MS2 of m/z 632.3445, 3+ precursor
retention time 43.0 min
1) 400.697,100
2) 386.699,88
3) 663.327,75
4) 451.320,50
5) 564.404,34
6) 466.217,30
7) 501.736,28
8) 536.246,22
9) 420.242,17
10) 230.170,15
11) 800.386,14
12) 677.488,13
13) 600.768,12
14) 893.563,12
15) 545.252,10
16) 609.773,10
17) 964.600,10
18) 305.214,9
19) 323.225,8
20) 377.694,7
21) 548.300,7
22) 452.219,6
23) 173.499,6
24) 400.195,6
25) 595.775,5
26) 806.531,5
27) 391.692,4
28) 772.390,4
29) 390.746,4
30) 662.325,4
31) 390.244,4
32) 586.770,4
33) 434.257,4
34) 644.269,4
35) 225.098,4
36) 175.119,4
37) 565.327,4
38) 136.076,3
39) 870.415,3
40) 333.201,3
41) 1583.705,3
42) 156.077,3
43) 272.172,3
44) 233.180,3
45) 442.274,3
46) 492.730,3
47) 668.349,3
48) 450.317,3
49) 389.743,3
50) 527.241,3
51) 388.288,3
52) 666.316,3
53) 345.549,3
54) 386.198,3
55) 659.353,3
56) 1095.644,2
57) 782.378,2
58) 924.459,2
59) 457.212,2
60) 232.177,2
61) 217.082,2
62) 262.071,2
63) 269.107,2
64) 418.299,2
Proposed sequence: [TMTpro]-DQDHMASELLK[TMTpro]
Assignment confidence: almost certain, 99%
Modifications: a TMTpro tag on the N-terminus and a TMTpro tag on K11
Monoisotopic mass: 1894.0115 Da
Share of listed intensity explained: 67%
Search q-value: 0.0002
From protein: Microtubule-associated protein 6 (Map6, Q63560)
Protein positions: 712-722
Order not shown by the fragments: none
Fragment annotation: 451.32 = y1, 564.40 = y2, 677.49 = y3, 806.53 = y4, 893.56 = y5, 964.60 = y6, 1095.64 = y7, 420.24 = b1, 548.30 = b2, 663.33 = b3, 800.39 = b4, 400.70 = b4²⁺, 466.22 = b5²⁺, 501.74 = b6²⁺, 545.25 = b7²⁺, 609.77 = b8²⁺, 666.32 = b9²⁺, 782.38 = b4-H2O, 391.69 = b4-H2O²⁺, 457.21 = b5-H2O²⁺, 492.73 = b6-H2O²⁺, 536.25 = b7-H2O²⁺, 600.77 = b8-H2O²⁺, 772.39 = a4, 217.08 = int(SE), 269.11 = int(HM), 305.21 = whole tag

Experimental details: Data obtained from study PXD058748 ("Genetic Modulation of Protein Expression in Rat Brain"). Species of origin: Rattus norvegicus. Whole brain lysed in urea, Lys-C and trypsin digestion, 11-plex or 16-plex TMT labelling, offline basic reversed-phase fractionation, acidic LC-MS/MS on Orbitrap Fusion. Conditions of this sample: material: whole brain. Protease used: trypsin. Measured on Orbitrap Fusion (HCD).